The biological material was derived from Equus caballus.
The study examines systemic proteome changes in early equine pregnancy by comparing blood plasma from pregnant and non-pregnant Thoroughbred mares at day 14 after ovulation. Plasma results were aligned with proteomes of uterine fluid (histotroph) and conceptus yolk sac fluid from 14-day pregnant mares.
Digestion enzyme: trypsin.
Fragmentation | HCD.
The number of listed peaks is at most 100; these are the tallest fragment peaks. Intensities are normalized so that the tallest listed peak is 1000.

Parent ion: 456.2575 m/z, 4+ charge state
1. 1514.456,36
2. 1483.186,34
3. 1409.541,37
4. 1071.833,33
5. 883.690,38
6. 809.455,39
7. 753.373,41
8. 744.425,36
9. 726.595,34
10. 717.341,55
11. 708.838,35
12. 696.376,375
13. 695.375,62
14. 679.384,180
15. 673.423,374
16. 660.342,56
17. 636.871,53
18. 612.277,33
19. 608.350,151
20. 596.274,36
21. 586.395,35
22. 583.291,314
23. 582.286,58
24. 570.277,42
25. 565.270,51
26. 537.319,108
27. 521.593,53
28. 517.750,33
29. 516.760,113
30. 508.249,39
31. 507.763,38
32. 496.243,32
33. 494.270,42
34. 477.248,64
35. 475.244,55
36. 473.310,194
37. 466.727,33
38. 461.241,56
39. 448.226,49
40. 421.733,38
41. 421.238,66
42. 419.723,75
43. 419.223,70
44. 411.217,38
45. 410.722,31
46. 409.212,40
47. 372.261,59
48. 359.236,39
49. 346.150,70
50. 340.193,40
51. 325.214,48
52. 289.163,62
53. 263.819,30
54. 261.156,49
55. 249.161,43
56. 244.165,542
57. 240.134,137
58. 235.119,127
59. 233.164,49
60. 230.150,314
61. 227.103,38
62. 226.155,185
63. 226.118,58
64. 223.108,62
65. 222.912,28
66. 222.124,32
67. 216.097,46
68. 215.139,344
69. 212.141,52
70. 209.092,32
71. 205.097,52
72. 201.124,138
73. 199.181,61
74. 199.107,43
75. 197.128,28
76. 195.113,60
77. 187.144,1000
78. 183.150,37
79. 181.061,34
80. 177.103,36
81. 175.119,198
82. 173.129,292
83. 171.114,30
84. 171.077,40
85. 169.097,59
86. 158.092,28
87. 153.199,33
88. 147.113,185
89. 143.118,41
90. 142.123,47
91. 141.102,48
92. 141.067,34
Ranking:
- HPELKESQTVSITKPK	0.99
Calculated mass: 1820.9996 Da
Bonds covered: 10 of 15
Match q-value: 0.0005
Measured neutral mass: 1821.001 Da
Assigned peaks: 147.113 = y1; 226.155 = y2-H2O; 235.119 = b2; 244.165 = y2; 346.150 = b3-H2O; 372.261 = y3; 411.217 = b7++; 466.727 = b8-NH3++; 473.310 = y4; 475.244 = b8++; 477.248 = b4; 516.760 = b9-H2O++; 586.395 = y5; 673.423 = y6